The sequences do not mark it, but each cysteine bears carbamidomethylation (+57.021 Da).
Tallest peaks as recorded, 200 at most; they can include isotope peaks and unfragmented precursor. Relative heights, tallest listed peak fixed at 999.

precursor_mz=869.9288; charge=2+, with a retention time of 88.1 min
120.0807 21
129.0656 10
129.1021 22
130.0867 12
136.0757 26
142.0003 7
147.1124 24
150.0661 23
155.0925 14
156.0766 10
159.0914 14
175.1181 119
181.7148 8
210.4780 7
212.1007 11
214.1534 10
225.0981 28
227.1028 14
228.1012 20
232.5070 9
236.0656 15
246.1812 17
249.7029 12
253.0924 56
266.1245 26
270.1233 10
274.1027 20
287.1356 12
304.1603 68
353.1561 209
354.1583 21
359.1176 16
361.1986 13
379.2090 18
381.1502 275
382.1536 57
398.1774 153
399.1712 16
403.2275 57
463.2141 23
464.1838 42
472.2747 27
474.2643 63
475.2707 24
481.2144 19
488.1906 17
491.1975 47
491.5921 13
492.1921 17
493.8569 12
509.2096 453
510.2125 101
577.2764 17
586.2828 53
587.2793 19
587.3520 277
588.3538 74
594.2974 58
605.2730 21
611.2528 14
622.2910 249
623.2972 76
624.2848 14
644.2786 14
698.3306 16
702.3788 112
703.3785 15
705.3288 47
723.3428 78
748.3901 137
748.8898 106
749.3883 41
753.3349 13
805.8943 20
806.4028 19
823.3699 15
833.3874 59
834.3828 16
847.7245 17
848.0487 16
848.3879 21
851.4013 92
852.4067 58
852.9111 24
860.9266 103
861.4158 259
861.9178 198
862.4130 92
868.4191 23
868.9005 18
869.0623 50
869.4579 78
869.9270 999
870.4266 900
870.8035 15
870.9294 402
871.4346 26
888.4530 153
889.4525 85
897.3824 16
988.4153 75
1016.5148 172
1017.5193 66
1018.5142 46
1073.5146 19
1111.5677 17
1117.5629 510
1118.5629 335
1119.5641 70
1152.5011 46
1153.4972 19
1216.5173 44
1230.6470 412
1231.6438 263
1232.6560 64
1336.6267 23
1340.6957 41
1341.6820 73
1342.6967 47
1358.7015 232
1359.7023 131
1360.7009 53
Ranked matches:
1. GADHQITQWDLAVER (99%)
Modifications: none
Formula: C75H115N23O25
Bonds covered: 13 of 14
Protein's organism: Homo sapiens
Order not shown by the fragments: G1-A2
Matched peaks: 175.1181 y1 | 304.1603 y2 | 403.2275 y3 | 474.2643 y4 | 587.3520 y5 | 702.3788 y6 | 888.4530 y7 | 1016.5148 y8 | 1117.5629 y9 | 1230.6470 y10 | 1358.7015 y11 | 748.3901 y12++ | 805.8943 y13++ | 129.0656 b2 | 381.1502 b4 | 509.2096 b5 | 622.2910 b6 | 723.3428 b7 | 851.4013 b8 | 1152.5011 b10 | 1336.6267 b12 | 287.1356 y2-NH3 | 1340.6957 y11-H2O | 1341.6820 y11-NH3 | 491.1975 b5-H2O | 492.1921 b5-NH3 | 605.2730 b6-NH3 | 705.3288 b7-H2O | 833.3874 b8-H2O | 624.2848 b11-H2O++ | 353.1561 a4 | 481.2144 a5 | 594.2974 a6 | 860.9266 p-H2O++ | 861.4158 p-NH3++ | 869.9270 p++ | 225.0981 int(DH-CO) | 253.0924 int(DH) | 266.1245 int(HQ) | 379.2090 int(HQI) | 159.0914 immonium W | 354.1583 a4 13C | 382.1536 b4 13C | 475.2707 y4 13C | 510.2125 b5 13C | 588.3538 y5 13C | 623.2972 b6 13C | 703.3785 y6 13C | 748.8898 y12++ 13C | 749.3883 y12++ 13C2 | 806.4028 y13++ 13C | 852.4067 b8 13C | 861.9178 p-NH3++ 13C | 862.4130 p-NH3++ 13C2 | 870.4266 p++ 13C | 870.9294 p++ 13C2 | 871.4346 p++ 13C3 | 889.4525 y7 13C | 1017.5193 y8 13C | 1018.5142 y8 13C2 | 1118.5629 y9 13C | 1119.5641 y9 13C2 | 1153.4972 b10 13C | 1231.6438 y10 13C | 1232.6560 y10 13C2 | 1342.6967 y11-NH3 13C | 1359.7023 y11 13C | 1360.7009 y11 13C2

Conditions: Species of origin: Homo sapiens. Recorded for this sample: strain: K562; treatment: none (nuclear proteome); extract: nuclear extract, FASP digest; method: label-free, SAX fractionation; fraction: SAX pH 5. The technique used to fragment the peptides was HCD.